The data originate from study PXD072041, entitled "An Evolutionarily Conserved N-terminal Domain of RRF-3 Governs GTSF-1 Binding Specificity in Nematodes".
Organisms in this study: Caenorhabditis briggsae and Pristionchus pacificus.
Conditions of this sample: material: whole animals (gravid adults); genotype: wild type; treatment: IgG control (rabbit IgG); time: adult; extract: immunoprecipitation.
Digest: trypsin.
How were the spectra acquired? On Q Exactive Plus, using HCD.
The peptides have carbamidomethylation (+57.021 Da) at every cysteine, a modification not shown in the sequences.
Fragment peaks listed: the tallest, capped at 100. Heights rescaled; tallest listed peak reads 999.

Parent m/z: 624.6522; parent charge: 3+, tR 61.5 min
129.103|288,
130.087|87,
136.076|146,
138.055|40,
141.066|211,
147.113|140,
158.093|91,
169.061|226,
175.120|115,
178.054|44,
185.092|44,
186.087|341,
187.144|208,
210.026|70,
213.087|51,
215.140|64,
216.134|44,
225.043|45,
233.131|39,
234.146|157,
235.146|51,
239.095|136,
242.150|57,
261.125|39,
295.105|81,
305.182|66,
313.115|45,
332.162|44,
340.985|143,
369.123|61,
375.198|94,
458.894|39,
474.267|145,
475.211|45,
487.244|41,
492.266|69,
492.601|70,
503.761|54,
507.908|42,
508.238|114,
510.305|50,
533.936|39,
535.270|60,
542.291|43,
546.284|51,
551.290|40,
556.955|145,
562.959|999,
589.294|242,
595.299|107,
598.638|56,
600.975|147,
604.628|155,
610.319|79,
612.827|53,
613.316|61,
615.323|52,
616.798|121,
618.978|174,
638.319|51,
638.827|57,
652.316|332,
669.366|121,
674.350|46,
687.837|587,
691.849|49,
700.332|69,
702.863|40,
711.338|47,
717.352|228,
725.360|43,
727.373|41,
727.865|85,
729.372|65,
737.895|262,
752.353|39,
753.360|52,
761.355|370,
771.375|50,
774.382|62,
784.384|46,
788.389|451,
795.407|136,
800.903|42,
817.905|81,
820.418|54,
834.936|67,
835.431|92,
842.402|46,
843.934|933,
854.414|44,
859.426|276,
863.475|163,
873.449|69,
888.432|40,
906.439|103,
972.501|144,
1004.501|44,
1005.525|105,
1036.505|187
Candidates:
  ANPDHLRPIFDQYASK (99%)
Chemical formula: C84H126N24O25
Explained intensity: 39%
Bond coverage: 12 of 15
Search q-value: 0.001
Protein match: HLH domain-containing protein (WBGene00278326, A0A2A6BZC3)
Observed mass: 1870.935 Da
Fragment matches: y(1) (147.113); y(2) (234.146); y(3) (305.182); y(6) (711.338); y(10)++ (612.827); y(11)++ (669.366); y(12)++ (737.895); y(13)++ (795.407); y(14)++ (843.934); y(14)+++ (562.959); y(15)+++ (600.975); b(2) (186.087); b(11)++ (638.827); b(12)++ (702.863); b(13)++ (784.384); y(1)-H2O (129.103); y(1)-NH3 (130.087); y(2)-H2O (216.134); y(14)-H2O++ (834.936); b(2)-NH3 (169.061); b(15)-H2O++ (854.414); a(2) (158.093); parent-NH3+++ (618.978); Imm-Y (136.076); y(14)-H2O++ isotope (835.431)
Probably co-isolated: VKADRDEASPYAAM[Oxidation]LAAQDVAER/4 at m/z 624.06, with y(1) (175.120); y(3) (375.198); y(4) (474.267); y(5) (589.294); y(6) (717.352); y(7) (788.389); y(8) (859.426)